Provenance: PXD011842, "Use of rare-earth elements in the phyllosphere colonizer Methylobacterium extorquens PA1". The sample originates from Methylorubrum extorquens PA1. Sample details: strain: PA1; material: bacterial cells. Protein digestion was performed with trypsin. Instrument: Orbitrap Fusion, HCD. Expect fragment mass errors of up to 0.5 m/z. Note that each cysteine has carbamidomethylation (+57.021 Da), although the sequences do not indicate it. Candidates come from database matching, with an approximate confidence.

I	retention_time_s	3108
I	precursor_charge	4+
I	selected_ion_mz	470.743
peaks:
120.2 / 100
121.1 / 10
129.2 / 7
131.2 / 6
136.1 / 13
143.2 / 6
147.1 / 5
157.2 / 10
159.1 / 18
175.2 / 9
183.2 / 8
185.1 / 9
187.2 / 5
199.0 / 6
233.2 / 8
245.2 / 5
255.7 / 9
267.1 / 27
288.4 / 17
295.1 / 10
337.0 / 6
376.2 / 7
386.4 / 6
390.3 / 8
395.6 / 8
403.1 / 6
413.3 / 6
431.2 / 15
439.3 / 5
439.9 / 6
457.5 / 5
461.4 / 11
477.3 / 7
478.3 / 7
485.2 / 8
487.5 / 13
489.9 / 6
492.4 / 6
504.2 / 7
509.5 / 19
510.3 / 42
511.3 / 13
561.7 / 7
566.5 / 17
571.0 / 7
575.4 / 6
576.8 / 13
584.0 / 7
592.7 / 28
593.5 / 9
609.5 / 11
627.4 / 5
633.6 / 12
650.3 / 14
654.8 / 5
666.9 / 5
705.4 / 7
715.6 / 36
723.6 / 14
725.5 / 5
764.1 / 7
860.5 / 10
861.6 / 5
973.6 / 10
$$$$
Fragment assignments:
* 175.2 = y1 +R
* 413.3 = y3 +TH
* 510.3 = y4 +P
* 255.7 = y4++
* 609.5 = y5 +V
* 723.6 = y6 +N
* 860.5 = y7 +H
* 973.6 = y8 +L
* 487.5 = y8++
* 592.7 = y10++ +PI
* 395.6 = y10+++
* 650.3 = y11++ +D
* 157.2 = y1-H2O
* 492.4 = y4-H2O
* 627.4 = b11-H2O++
* 267.1 = a2
* 120.2 = imm F
* 511.3 = y4 isotope
* 861.6 = y7 isotope
Suggested sequence: FFTGEDPILHNVPTHR (prob. 99%)
Chemical formula: C86H126N24O24
Monoisotopic mass: 1878.9377 Da
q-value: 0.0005
Measured neutral mass: 1878.943 Da